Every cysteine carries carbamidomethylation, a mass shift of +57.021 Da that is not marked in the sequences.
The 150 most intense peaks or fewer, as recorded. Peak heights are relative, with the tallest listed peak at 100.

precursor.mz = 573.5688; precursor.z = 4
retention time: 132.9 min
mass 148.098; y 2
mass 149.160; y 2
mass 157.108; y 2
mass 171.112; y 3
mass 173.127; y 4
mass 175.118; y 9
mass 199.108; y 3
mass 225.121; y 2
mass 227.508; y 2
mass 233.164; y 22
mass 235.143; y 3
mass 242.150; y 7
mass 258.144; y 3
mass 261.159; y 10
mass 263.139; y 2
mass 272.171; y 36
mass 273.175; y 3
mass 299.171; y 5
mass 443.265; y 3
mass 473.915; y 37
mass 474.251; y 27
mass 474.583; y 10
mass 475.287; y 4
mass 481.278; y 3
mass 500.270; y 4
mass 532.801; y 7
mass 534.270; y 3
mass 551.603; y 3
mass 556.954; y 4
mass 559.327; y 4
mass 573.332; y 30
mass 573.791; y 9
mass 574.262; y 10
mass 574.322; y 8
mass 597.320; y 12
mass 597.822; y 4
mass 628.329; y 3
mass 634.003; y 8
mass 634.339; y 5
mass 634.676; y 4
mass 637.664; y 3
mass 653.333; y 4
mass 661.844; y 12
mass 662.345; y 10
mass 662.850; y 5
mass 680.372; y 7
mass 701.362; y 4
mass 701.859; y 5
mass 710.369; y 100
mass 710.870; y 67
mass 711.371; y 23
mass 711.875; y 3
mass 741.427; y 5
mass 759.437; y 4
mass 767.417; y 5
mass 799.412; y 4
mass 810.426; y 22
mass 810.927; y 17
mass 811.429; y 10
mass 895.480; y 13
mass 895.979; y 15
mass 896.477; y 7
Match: FILQGISLPEEDRLPASLHR (firm, 99%)
Modified residues: none
Error: +1.2 ppm
Explained intensity: 74%
Bond coverage: 11 of 19
Measured neutral mass: 2290.246 Da
Residues the ladder does not order: F1-I2, L3-Q4, R13-H19
Fragment annotation: 175.12 (y1), 475.29 (y8++), 532.80 (y9++), 597.32 (y10++), 661.84 (y11++), 710.37 (y12++), 473.92 (y12+++), 810.43 (y14++), 895.48 (y16++), 261.16 (b2), 559.33 (b5), 759.44 (b7), 157.11 (y1-H2O), 653.33 (y11-NH3++), 701.36 (y12-H2O++), 701.86 (y12-NH3++), 741.43 (b7-H2O), 233.16 (a2), 171.11 (int(GI)), 242.15 (int(LQ)), 258.14 (int(GIS)), 299.17 (int(LQG)), 474.25 (y12+++ M+1), 474.58 (y12+++ M+2), 597.82 (y10++ M+1), 662.35 (y11++ M+1), 662.85 (y11++ M+2), 710.87 (y12++ M+1), 711.37 (y12++ M+2), 711.88 (y12++ M+3), 810.93 (y14++ M+1), 811.43 (y14++ M+2), 895.98 (y16++ M+1), 896.48 (y16++ M+2)

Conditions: The sample is from Arabidopsis thaliana. Proteins were digested with trypsin.